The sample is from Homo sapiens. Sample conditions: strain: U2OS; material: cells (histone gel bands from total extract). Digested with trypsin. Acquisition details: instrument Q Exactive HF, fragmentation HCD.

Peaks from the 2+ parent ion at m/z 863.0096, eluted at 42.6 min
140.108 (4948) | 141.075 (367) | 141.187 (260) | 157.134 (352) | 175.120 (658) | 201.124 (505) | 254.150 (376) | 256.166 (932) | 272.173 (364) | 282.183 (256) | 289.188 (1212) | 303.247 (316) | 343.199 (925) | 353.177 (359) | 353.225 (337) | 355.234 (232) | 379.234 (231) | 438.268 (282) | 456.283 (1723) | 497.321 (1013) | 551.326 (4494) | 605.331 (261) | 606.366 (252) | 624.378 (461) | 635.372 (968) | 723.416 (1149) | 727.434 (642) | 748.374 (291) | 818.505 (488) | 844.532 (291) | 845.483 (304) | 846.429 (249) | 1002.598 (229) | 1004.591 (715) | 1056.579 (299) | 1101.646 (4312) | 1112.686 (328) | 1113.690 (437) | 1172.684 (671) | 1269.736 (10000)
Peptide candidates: {"LSAK(+56.03)PAPPK(+56.03)PEPKPR": 0.90}
Modifications: propionylation on K4 and propionylation on K9 | Calculated monoisotopic mass: 1723.9985 Da | Precursor error: +3.6 ppm | Bonds covered: 9 of 14 | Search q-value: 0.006 | From protein: High mobility group nucleosome-binding domain-containing protein 3 (HMGN3, Q15651) | Position in protein: 30-44 | Taxon: Homo sapiens | Order taken from the database: L1-S2, A3-K4, P8-K9, P10-E11, P12-K13
Marked peaks:
140.108 (4948) "none" | 141.075 (367) "none" | 141.187 (260) "none" | 157.134 (352) "none" | 175.120 (658) "y1" | 201.124 (505) "b2" | 254.150 (376) "b3-H2O" | 256.166 (932) "int. AK(+56.03)" | 272.173 (364) "y2" | 282.183 (256) "int. K(+56.03)P" | 289.188 (1212) "none" | 303.247 (316) "none" | 343.199 (925) "int. SAK(+56.03)" | 353.177 (359) "none" | 353.225 (337) "none" | 355.234 (232) "none" | 379.234 (231) "int. PPK(+56.03)" | 438.268 (282) "b4-H2O" | 456.283 (1723) "b4" | 497.321 (1013) "y4" | 551.326 (4494) "y9++" | 605.331 (261) "int. PPK(+56.03)PE" | 606.366 (252) "b6-H2O" | 624.378 (461) "b6" | 635.372 (968) "y11++" | 723.416 (1149) "y6" | 727.434 (642) "b13++" | 748.374 (291) "none" | 818.505 (488) "none" | 844.532 (291) "none" | 845.483 (304) "none" | 846.429 (249) "none" | 1002.598 (229) "b9" | 1004.591 (715) "y8" | 1056.579 (299) "none" | 1101.646 (4312) "y9" | 1112.686 (328) "none" | 1113.690 (437) "none" | 1172.684 (671) "y10" | 1269.736 (10000) "y11"